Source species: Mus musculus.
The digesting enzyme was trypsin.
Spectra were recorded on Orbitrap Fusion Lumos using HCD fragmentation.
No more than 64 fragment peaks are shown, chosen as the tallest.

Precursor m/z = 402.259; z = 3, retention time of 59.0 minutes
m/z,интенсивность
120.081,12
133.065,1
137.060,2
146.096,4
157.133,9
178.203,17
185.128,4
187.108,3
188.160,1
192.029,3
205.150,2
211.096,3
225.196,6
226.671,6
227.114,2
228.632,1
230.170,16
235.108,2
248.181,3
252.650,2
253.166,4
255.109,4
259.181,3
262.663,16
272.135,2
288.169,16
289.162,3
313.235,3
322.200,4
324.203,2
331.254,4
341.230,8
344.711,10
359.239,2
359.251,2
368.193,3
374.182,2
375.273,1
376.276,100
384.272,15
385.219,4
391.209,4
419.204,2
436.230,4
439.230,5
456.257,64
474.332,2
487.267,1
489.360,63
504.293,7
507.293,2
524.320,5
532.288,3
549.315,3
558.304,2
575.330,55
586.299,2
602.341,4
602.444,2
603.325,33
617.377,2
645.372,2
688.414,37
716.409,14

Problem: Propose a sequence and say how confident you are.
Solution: ALRDFLLK[+229.1629] (0.99)

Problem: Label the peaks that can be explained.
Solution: 120.08 immonium F, 157.13 a2, 185.13 b2, 228.63 b4++, 230.17 intact tag, 272.14 int(RD), 313.24 a3, 324.20 b3-NH3, 341.23 b3, 359.25 y1-NH3, 376.28 y1, 385.22 int(LRD), 419.20 int(RDF), 439.23 b4-NH3, 456.26 b4, 489.36 y2, 532.29 int(LRDF), 575.33 a5, 586.30 b5-NH3, 602.44 y3, 603.33 b5, 688.41 a6, 716.41 b6

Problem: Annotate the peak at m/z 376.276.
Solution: For m/z 376.276, the assignment is y1: the last residue (K), charge 1+.